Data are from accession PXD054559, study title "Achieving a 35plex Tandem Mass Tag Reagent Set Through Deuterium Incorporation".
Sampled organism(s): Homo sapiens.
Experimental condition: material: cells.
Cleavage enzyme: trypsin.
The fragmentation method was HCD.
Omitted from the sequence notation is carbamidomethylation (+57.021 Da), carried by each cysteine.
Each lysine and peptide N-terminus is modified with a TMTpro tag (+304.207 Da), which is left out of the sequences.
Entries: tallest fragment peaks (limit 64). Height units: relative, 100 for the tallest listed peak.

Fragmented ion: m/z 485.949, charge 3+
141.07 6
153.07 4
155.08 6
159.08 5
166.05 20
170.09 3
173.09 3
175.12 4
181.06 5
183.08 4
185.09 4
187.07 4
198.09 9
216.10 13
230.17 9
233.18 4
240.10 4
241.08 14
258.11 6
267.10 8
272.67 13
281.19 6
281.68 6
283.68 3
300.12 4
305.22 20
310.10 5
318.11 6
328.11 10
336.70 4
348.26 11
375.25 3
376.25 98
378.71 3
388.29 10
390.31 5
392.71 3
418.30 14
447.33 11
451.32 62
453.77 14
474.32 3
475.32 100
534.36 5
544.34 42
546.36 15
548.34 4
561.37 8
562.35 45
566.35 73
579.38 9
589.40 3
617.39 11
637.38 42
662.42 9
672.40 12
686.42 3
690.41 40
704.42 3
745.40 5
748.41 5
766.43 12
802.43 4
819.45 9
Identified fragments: y1 +K = 451.32, y2 +D = 566.35, y2 2+ = 283.68, y3 +A = 637.38, y4 +E = 766.43, b1 +A = 376.25, b2 +V = 475.32, b3 +S = 562.35, b4 +Q = 690.41, b5 +E = 819.45, y2-H2O = 548.34, y4-H2O = 748.41, b3-H2O = 544.34, b4-H2O = 672.40, b5-NH3 = 802.43, a1 = 348.26, a2 = 447.33, a3 = 534.36, a4 = 662.42, AD-CO internal = 159.08, AD internal = 187.07, SQ-H2O internal = 198.09, SQ internal = 216.10, QE-H2O internal = 240.10, QE internal = 258.11, intact tag = 305.22
Candidate: AVSQEADK
How sure: 99%
Could also be: none close
Modified residues: only the fixed ones
Cleavages seen: 7 of 7
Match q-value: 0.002
Measured neutral mass: 1454.825 Da